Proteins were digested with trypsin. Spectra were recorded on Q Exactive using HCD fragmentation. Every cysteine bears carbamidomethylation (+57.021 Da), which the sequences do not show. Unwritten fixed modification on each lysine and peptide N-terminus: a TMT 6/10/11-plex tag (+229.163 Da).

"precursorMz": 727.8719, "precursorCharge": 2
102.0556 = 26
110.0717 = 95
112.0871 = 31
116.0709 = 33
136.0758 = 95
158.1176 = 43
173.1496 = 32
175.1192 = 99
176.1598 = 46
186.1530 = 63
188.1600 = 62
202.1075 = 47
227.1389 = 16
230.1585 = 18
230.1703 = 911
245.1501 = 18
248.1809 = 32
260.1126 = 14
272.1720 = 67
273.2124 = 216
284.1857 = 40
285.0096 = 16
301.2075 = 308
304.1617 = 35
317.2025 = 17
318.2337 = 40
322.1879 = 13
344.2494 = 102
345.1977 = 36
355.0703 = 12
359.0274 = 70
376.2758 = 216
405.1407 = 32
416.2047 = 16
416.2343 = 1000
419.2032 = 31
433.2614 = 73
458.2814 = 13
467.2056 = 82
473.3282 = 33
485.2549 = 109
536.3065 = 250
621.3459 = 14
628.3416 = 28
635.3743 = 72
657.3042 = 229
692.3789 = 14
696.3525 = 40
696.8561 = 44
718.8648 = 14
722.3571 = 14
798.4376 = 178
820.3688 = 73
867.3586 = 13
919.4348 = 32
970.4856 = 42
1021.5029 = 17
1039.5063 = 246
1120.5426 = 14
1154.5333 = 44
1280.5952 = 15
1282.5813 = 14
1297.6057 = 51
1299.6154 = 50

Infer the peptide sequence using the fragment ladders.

Precursor (2+) at m/z 727.8719: neutral mass 1453.729 Da.

y ladder, starting at 19.018 for water plus a proton, read from the C-terminus:
y1 376.2758: +357.2580 = K(+229.16)
y2 536.3065: +160.0307 = C(+57.02)
y3 635.3743: +99.0678 = V
y4 798.4376: +163.0633 = Y
y6 970.4856: +172.0480 = possibly D + G
y7 1039.5063: +69.0207 = S(-18.01)
y8 1154.5333: +115.0270 = D
Beyond the last y ion, up to the whole peptide (MH+): 300.20 = A with the terminal +229.16

b ladder (N-terminus first), start = proton (1.007):
b1 301.2075: +300.2002 = A with the terminal +229.16
b2 416.2343: +115.0268 = D
b3 485.2549: +69.0206 = S(-18.01)
b5 657.3042: +172.0493 = possibly D + G
b6 820.3688: +163.0646 = Y
b7 919.4348: +99.0660 = V
Mass difference, last b ion to MH+ minus H2O: 517.29 = possibly C(+57.02) + K(+229.16)

These singly charged ions give only part of the sequence: ADS[Dehydrated][172.0493]YVCK.

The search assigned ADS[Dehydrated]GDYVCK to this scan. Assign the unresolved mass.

The gap of 172.0493 is GD, calculated 172.048.
Total: 1453.728 Da calculated, 1453.729 Da from the precursor.

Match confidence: 85%
Assigned peaks: 376.2758 [y1+], 536.3065 [y2+], 635.3743 [y3+], 798.4376 [y4+], 970.4856 [y6+], 1039.5063 [y7+], 1154.5333 [y8+], 301.2075 [b1+], 416.2343 [b2+], 485.2549 [b3+], 657.3042 [b5+], 820.3688 [b6+], 919.4348 [b7+], 1021.5029 [y7-H2O+], 273.2124 [a1+], 718.8648 [precursor-H2O++], 405.1407 [internal S[Dehydrated]GDY], 136.0758 [immonium Y], 230.1703 [whole tag]